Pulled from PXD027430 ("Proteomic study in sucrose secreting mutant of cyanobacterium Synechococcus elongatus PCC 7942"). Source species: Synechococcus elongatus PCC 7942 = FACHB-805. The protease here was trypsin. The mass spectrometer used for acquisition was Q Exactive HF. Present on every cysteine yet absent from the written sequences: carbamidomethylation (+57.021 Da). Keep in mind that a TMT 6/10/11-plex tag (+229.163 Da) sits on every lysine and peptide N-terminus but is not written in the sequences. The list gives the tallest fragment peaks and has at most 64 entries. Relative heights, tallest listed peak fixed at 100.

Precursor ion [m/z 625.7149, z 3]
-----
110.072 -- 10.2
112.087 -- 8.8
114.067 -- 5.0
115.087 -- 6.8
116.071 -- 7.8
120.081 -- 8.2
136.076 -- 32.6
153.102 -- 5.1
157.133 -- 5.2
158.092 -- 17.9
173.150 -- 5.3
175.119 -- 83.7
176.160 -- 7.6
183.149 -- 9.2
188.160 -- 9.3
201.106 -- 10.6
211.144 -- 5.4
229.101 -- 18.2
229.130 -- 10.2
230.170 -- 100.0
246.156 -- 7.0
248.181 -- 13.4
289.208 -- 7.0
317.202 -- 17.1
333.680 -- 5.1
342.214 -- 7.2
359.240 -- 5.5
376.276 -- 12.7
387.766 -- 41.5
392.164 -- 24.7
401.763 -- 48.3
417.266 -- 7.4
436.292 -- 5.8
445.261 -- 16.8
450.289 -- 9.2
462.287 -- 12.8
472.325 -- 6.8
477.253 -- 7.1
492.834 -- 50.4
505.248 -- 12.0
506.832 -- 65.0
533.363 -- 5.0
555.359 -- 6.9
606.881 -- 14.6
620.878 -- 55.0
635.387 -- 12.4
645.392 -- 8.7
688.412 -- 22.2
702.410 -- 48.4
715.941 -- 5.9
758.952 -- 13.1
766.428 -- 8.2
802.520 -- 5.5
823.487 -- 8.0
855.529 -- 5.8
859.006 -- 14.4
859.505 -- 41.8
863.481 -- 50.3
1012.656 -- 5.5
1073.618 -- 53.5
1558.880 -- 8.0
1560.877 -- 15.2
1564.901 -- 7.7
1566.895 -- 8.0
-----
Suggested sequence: SQKPLPMYILAR (almost certain)
PTMs: only the fixed ones | Chemical formula: C81[13C]8H149N19[15N]2O20S | Precursor mass error: +0.6 ppm | Matched intensity: 68% | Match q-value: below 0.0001 | Species: Synechococcus elongatus | Neutral mass: 1874.123 Da | Order not shown by the fragments: none
Explained peaks: 112.087 -> R-17 immonium | 136.076 -> Y immonium | 158.092 -> y1-17 | 175.119 -> y1 | 183.149 -> int. PL-28 | 201.106 -> int. PM-28 | 211.144 -> int. PL | 229.101 -> int. PM | 229.130 -> y2-17 | 230.170 -> intact tag | 246.156 -> y2 | 289.208 -> a1 | 317.202 -> b1 | 342.214 -> y3-17 | 359.240 -> y3 | 392.164 -> int. PMY | 401.763 -> b3^2 | 417.266 -> a2 | 445.261 -> b2 | 450.289 -> b4^2 | 472.325 -> y4 | 505.248 -> int. LPMY | 506.832 -> b5^2 | 555.359 -> b6^2 | 620.878 -> b7^2 | 635.387 -> y5 | 702.410 -> b8^2 | 715.941 -> y10^2 | 758.952 -> b9^2 | 766.428 -> y6 | 802.520 -> b3 | 863.481 -> y7 | 1012.656 -> b5 | 1073.618 -> y9